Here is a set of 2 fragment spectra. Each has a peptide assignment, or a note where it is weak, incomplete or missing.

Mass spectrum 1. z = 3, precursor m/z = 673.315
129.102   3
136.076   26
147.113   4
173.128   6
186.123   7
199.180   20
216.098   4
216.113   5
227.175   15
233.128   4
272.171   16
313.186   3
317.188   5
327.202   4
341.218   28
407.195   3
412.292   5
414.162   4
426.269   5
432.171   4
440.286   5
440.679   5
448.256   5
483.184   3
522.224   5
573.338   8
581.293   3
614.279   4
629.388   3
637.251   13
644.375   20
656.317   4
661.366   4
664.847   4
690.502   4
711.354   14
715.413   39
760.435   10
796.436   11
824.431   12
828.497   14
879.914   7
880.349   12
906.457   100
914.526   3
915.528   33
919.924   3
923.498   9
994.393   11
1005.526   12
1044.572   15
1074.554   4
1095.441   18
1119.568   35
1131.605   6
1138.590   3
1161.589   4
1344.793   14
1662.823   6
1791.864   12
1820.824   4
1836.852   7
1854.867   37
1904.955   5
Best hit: no peptide assigned

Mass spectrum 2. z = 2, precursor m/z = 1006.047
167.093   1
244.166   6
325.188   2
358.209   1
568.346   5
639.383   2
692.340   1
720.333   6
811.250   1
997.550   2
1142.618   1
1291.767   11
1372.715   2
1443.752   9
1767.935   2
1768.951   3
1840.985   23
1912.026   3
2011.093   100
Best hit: VAPEEH[Carbamidomethyl]PVLLTEAPLNPK, very low
Fragment ions: 244.166 (y2), 325.188 (internal-PLN), 358.209 (y3), 568.346 (y5), 639.383 (y6), 692.340 (a6), 720.333 (b6), 1142.618 (b10), 1291.767 (y12), 1372.715 (b12), 1443.752 (b13), 1767.935 (b16), 1768.951 (b16 isotope), 1840.985 (y16), 1912.026 (y17), 2011.093 (precursor)

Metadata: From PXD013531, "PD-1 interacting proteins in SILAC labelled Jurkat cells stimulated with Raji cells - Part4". Sample from Homo sapiens. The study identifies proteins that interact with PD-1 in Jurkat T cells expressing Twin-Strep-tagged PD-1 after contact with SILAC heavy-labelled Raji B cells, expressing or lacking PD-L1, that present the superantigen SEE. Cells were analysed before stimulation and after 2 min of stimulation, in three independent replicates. Jurkat-PD-1-OST cells mixed with SILAC heavy (Lys8/Arg10) Raji cells plus SEE, lysed in n-dodecyl-β-maltoside, Strep-Tactin affinity purification, trypsin digestion; Orbitrap Fusion Lumos HCD data-dependent acquisition. Experimental condition: strain: Jurkat T cells with heavy-labelled Raji B cells; material: PD-1-OST affinity-purified complexes from cell lysate; extract: Strep-Tactin affinity purification. Protease for the digest: trypsin. Instrument used: Orbitrap Fusion Lumos. The peak lists were processed by MaxQuant, which moves fragments of known charge to their 1+ m/z.